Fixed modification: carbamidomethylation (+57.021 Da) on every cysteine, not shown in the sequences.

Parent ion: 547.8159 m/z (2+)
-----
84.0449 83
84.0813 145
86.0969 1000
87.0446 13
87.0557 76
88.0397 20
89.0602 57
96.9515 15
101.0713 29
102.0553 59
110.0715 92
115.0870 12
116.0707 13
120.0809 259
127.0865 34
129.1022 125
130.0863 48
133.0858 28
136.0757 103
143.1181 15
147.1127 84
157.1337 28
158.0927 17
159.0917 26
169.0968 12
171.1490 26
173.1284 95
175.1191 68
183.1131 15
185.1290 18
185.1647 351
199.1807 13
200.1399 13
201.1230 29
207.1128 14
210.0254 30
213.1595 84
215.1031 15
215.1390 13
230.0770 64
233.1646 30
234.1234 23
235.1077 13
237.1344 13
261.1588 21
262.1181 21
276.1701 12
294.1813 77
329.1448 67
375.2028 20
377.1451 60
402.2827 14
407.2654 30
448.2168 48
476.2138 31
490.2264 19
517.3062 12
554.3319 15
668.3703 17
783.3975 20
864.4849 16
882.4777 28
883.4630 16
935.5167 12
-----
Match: LVVDNFLFK
Posterior probability: 0.99
Close rivals: none in contention
Modifications: none
Chemical formula: C54H83N11O13
Calculated monoisotopic mass: 1093.6172 Da
Error: +0.1 ppm
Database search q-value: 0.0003
Order not shown by the fragments: L1-V2
Assignments: 84.0813: imm K-NH3 | 86.0969: imm L/I | 87.0557: imm N | 88.0397: imm D | 120.0809: imm F | 129.1022: y1-H2O | 130.0863: y1-NH3 | 147.1127: y1 | 185.1647: a2 | 213.1595: b2 | 215.1031: internal VD | 230.0770: internal DN | 233.1646: internal FL-CO | 234.1234: internal NF-CO | 261.1588: internal FL | 262.1181: internal NF | 276.1701: y2-H2O | 294.1813: y2 | 329.1448: internal VDN | 375.2028: internal NFL | 377.1451: internal DNF | 407.2654: y3 | 476.2138: internal VDNF | 490.2264: internal DNFL | 554.3319: y4 | 668.3703: y5 | 783.3975: y6 | 882.4777: y7

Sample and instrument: Cleavage enzyme: trypsin. Precursor fragmentation: HCD.